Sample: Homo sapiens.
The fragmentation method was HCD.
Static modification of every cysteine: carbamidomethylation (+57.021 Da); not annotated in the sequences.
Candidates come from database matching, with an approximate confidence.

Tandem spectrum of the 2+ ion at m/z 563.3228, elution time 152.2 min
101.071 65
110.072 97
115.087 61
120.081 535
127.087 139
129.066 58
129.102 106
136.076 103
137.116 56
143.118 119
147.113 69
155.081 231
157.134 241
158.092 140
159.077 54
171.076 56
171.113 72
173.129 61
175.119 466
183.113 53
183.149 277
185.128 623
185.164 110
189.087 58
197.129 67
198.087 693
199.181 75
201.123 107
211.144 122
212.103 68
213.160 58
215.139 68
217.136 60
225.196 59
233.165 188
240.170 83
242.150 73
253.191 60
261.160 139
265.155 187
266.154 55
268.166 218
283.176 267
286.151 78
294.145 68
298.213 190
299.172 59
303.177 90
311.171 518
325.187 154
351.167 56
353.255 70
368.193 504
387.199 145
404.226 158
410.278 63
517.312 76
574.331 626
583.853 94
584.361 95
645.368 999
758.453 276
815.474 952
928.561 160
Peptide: (carb)-GPLGIAGITGAR 99%
Cleavages seen: 9 of 11
Source protein: Collagen alpha-1(III) chain (COL3A1, P02461)
Protein positions: 945-956
Protein's organism: Homo sapiens
Neutral mass: 1124.631 Da
Peak labels:
  645.368 y7
  815.474 y9
  198.087 b2
  574.331 y6
  185.128 internal-IA
  311.171 b3
  368.193 b4
  175.119 y1
  183.149 internal-PL-CO
  758.453 y8
  283.176 a3
  157.134 internal-IA-CO
  268.166 internal-PLG
  928.561 y10
  404.226 y4
  387.199 y4-NH3
  158.092 y1-NH3
  211.144 internal-PL
  143.118 internal-LG-CO
  303.177 y3
  286.151 y3-NH3
  517.312 y5
  242.150 internal-GIA
  171.113 internal-LG
  215.139 internal-IT
  197.129 internal-IT-H2O
  101.071 internal-AG-CO
  299.172 internal-GIAG
  129.066 internal-AG
  159.077 internal-TG